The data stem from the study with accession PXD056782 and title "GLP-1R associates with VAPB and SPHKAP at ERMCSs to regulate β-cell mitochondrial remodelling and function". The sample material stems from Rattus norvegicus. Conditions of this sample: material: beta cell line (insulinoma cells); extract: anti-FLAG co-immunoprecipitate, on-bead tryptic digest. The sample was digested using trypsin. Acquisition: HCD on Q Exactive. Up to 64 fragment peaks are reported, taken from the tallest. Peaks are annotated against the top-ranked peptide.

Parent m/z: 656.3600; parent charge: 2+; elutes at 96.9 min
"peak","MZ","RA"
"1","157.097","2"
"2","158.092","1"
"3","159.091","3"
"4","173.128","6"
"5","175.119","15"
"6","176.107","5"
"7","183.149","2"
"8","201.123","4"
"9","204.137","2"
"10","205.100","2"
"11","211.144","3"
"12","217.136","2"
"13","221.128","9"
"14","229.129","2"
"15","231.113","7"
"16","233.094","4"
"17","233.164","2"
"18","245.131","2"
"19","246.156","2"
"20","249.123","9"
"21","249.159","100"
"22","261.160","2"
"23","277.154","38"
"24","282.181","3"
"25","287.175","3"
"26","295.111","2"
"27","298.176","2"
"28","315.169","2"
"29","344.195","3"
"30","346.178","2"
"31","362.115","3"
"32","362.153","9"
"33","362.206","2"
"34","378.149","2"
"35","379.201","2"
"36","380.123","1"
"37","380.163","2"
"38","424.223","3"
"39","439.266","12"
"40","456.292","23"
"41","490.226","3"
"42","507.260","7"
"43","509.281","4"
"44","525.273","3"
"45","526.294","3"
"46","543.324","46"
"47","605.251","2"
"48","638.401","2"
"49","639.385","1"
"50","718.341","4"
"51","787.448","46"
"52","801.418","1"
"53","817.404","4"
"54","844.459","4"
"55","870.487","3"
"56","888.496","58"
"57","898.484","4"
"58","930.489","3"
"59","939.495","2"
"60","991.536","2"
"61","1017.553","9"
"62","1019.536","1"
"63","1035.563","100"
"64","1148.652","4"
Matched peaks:
m/z 175.119: y1 +R
m/z 246.156: y2 +A
m/z 456.292: y4 +PL
m/z 543.324: y5 +S
m/z 787.448: y7 +ML
m/z 888.496: y8 +T
m/z 1035.563: y9 +F
m/z 1148.652: y10 +I
m/z 277.154: b2 +YI
m/z 424.223: b3 +F
m/z 525.273: b4 +T
m/z 158.092: y1-NH3
m/z 229.129: y2-NH3
m/z 439.266: y4-NH3
m/z 526.294: y5-NH3
m/z 638.401: y6-H2O
m/z 639.385: y6-NH3
m/z 870.487: y8-H2O
m/z 1017.553: y9-H2O
m/z 509.281: y9-H2O²⁺
m/z 507.260: b4-H2O
m/z 249.159: a2
m/z 173.128: internal LS-CO
m/z 183.149: internal PL-CO
m/z 201.123: internal LS
m/z 205.100: internal TM-CO
m/z 211.144: internal PL
m/z 217.136: internal ML-CO
m/z 221.128: internal FT-CO
m/z 231.113: internal FT-H2O
m/z 233.094: internal TM
m/z 233.164: internal IF-CO
m/z 245.131: internal ML
m/z 249.123: internal FT
m/z 261.160: internal IF
m/z 282.181: internal PLA
m/z 298.176: internal LSP
m/z 344.195: internal IFT-H2O
m/z 346.178: internal TML
m/z 362.153: internal FTM-H2O
m/z 362.206: internal IFT
m/z 380.163: internal FTM
ID: YIFTMLSPLAR, 99%
PTMs: none | Elemental formula: C62H98N14O15S | Theoretical neutral mass: 1310.7057 Da | Precursor mass error: -0.2 ppm | Share of listed intensity explained: 91% | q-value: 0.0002 | Measured neutral mass: 1310.705 Da | Residues whose order the peaks leave open: M5-L6, P8-L9